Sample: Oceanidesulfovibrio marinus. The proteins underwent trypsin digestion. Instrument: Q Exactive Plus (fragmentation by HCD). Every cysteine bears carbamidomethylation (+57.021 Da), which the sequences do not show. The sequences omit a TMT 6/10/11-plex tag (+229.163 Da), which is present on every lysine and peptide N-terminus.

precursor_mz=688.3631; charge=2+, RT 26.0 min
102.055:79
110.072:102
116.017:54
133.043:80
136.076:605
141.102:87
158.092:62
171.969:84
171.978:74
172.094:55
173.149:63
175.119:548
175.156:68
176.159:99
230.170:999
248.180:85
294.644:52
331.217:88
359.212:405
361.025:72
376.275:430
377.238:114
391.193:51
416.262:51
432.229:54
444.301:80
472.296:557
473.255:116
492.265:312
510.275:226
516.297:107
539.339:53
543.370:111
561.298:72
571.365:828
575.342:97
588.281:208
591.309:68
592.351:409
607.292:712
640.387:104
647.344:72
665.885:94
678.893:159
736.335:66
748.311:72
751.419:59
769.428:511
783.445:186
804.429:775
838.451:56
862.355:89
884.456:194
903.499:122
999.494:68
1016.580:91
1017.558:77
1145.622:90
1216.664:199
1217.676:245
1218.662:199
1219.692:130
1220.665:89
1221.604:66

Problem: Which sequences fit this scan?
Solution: FDN[Deamidated]ETYK
Assignment confidence: 99%
Other possibilities: -

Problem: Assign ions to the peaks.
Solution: 230.17 is intact tag, 607.29 is b3+, 136.08 is Imm-Y, 769.43 is y4+, 376.28 is y1+, 492.27 is b2+, 884.46 is y5+, 377.24 is b1+, 640.39 is y3+, 102.06 is Imm-E, 736.34 is b4+, 751.42 is y4-H2O+, 539.34 is y2+

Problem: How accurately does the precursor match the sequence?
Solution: A theoretical m/z of 688.3609 puts the error at +3.2 ppm.

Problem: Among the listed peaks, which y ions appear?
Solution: y1, y2, y3, y4 and y5.

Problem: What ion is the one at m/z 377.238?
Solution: The peak at m/z 377.238 belongs to b1+, i.e. the first residue (F), charge 1+.

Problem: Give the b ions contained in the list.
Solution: b1, b2, b3 and b4.